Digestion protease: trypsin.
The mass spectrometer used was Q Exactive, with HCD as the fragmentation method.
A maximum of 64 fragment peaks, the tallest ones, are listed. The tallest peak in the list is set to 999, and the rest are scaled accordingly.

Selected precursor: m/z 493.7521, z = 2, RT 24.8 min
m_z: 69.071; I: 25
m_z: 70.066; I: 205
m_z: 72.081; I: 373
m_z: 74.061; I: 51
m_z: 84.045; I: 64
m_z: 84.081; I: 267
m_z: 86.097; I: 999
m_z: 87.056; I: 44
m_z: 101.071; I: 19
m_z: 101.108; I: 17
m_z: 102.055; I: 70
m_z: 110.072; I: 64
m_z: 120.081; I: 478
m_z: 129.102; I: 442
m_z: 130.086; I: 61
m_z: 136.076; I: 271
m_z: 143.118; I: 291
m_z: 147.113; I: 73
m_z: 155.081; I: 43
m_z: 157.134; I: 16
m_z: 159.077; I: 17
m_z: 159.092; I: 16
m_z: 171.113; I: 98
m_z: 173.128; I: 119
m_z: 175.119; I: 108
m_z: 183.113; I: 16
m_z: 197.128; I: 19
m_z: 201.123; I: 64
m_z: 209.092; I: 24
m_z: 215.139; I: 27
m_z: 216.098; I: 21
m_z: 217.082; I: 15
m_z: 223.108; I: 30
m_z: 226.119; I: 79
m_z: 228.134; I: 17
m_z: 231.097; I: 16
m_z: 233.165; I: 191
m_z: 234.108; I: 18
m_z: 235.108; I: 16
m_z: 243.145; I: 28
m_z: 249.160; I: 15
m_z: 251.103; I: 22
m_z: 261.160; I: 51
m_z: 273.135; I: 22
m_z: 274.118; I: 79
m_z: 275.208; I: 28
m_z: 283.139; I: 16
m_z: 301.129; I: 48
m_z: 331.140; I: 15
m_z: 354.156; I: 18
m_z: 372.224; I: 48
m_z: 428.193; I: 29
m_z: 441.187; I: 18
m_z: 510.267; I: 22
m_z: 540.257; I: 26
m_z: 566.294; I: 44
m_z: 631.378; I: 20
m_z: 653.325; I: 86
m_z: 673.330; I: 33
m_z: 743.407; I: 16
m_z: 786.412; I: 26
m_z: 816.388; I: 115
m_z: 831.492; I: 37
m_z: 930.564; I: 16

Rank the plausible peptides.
{"AVYSYLDR": 0.90}

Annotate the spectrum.
86.10 Imm-L/I; 72.08 Imm-V; 143.12 a2+; 136.08 Imm-Y; 816.39 y6+; 175.12 y1+; 171.11 b2+; 653.33 y5+; 566.29 y4+; 223.11 internal-YS-CO; 251.10 internal-YS

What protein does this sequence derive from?
Radical SAM domain protein (Cst_c23380, L7VUN2, Thermoclostridium stercorarium), residues 14 to 21.

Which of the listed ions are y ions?
y1, y4, y5 and y6.